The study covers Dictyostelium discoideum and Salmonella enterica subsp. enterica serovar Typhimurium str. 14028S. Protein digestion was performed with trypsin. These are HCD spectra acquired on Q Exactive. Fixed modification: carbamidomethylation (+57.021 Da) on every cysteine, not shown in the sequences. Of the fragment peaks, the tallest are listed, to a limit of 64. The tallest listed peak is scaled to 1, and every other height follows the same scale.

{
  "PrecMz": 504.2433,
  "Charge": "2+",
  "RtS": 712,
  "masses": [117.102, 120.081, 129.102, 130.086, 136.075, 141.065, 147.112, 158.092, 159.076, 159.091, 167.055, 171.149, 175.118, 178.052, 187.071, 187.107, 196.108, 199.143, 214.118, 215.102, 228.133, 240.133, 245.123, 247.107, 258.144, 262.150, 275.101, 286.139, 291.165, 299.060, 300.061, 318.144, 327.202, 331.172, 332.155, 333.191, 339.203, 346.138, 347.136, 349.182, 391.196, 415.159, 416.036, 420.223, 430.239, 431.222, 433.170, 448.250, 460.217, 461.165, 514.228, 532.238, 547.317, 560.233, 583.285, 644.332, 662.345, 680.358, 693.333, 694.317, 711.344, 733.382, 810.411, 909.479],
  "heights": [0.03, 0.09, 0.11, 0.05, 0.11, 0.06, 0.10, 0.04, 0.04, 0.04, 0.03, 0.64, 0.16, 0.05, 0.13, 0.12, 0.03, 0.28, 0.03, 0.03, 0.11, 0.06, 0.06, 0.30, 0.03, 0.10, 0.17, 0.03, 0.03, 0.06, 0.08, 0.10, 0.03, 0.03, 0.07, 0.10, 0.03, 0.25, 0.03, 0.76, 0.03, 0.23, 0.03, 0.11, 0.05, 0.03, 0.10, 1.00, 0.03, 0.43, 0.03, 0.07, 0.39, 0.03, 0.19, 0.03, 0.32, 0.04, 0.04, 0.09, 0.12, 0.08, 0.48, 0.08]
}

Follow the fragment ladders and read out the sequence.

With m/z 504.2433 and charge 2+, the precursor has a neutral mass of 1006.472 Da.

y ladder from the C-terminus, baseline water + proton = 19.018:
y1 175.118: +156.100 = R
y2 262.150: +87.032 = S
y3 349.182: +87.032 = S
y4 448.250: +99.068 = V
y5 547.317: +99.067 = V
y6 662.345: +115.028 = D
y7 733.382: +71.037 = A
Final y -> MH+: 274.10 = a stretch of undetermined residues

b series (read from the N-terminus; start 1.007, a proton):
b? 275.101: +274.094 = a stretch of undetermined residues
b? 346.138: +71.037 = A
b? 461.165: +115.027 = D
b? 560.233: +99.068 = V

That gives (274.094 Da)ADVVSSR; these steps do not settle the rest.

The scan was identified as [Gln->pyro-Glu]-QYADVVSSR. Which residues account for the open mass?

274.094 = [Gln->pyro-Glu]-QY (calculated 274.095)
Calculated mass 1006.472 Da; observed 1006.472 Da.

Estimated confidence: 99%
Peak identities:
175.118	y1
262.150	y2
349.182	y3
448.250	y4
547.317	y5
662.345	y6
733.382	y7
275.101	b2
346.138	b3
461.165	b4
560.233	b5
158.092	y1-NH3
245.123	y2-NH3
331.172	y3-H2O
332.155	y3-NH3
430.239	y4-H2O
431.222	y4-NH3
644.332	y6-H2O
247.107	a2
318.144	a3
433.170	a4
532.238	a5
159.076	internal AD-CO
187.071	internal AD
187.107	internal VS
215.102	internal DV
286.139	internal ADV
136.075	imm Y
Likely interfering peptide: VVVQYSWK/2 at m/z 504.78, with y1 147.112, b2 199.143, y2 333.191, y3 420.223, y4 583.285, y5 711.344, y6 810.411, y7 909.479